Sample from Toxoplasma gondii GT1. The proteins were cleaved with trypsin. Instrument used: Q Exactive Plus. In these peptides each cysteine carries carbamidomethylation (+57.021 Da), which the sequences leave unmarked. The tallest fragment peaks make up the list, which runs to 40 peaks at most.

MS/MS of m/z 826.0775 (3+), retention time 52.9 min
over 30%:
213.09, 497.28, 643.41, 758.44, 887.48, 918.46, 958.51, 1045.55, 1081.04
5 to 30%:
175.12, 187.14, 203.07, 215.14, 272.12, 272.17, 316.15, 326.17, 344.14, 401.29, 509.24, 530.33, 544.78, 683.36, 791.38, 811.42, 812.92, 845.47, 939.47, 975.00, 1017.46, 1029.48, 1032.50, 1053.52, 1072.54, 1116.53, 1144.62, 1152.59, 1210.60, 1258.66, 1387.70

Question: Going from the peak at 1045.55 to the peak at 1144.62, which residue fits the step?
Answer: The gap comes to 99.07. The residue that fits is valine (V), residue mass 99.07.

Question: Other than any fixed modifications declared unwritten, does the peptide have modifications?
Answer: No, none.

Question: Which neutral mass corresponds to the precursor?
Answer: 2475.211 Da [(m/z − 1.00728) × 3].

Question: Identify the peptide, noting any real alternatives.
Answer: SDLPDLPDHVENVSAEDLELLR, 0.99

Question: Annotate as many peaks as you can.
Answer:
175.12 y1
203.07 b2
213.09 PD internal
316.15 b3
326.17 DLP internal
401.29 y3
530.33 y4
643.41 y5
758.44 y6
887.48 y7
918.46 y16²⁺
958.51 y8
975.00 y17²⁺
1032.50 y18²⁺
1045.55 y9
1072.54 y19-NH3²⁺
1081.04 y19²⁺
1144.62 y10
1258.66 y11
1387.70 y12

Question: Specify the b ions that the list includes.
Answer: b2 and b3.

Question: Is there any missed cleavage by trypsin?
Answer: No.